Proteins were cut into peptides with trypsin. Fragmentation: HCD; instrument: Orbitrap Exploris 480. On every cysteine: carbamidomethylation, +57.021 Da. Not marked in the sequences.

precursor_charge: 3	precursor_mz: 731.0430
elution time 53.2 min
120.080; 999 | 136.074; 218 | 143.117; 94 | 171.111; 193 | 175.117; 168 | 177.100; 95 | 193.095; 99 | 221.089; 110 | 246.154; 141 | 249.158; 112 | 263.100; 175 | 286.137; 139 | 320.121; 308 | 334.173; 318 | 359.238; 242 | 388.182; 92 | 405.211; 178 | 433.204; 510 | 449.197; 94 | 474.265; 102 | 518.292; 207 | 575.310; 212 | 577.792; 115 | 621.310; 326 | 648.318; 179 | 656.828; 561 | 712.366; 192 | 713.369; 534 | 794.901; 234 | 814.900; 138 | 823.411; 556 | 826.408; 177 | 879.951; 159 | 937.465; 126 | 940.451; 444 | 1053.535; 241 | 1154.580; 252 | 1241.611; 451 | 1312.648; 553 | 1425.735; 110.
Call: LGFDLGYIASTLNNHTDIAR
ID confidence: almost certain, 99%
Modifications: none
Molecular formula: C97H151N27O31
Bonds covered: 18 of 19
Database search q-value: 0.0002
Assigned peaks:
120.080; 999 [imm F] | 136.074; 218 [imm Y] | 143.117; 94 [a(2)] | 171.111; 193 [b(2)] | 175.117; 168 [y(1)] | 177.100; 95 [?] | 193.095; 99 [int. GY-CO] | 221.089; 110 [int. GY] | 246.154; 141 [y(2)] | 249.158; 112 [?] | 263.100; 175 [int. FD] | 286.137; 139 [int. DLG] | 320.121; 308 [int. GFD] | 334.173; 318 [int. LGY] | 359.238; 242 [y(3)] | 388.182; 92 [?] | 405.211; 178 [a(4)] | 433.204; 510 [b(4)] | 449.197; 94 [int. DLGY] | 474.265; 102 [y(4)] | 518.292; 207 [?] | 575.310; 212 [y(5)] | 577.792; 115 [y(10)^2] | 621.310; 326 [y(11)^2] | 648.318; 179 [y(12)-NH3^2] | 656.828; 561 [y(12)^2] | 712.366; 192 [y(6)] | 713.369; 534 [y(13)^2] | 794.901; 234 [y(14)^2] | 814.900; 138 [y(15)-NH3^2] | 823.411; 556 [y(15)^2] | 826.408; 177 [y(7)] | 879.951; 159 [y(16)^2] | 937.465; 126 [y(17)^2] | 940.451; 444 [y(8)] | 1053.535; 241 [y(9)] | 1154.580; 252 [y(10)] | 1241.611; 451 [y(11)] | 1312.648; 553 [y(12)] | 1425.735; 110 [y(13)].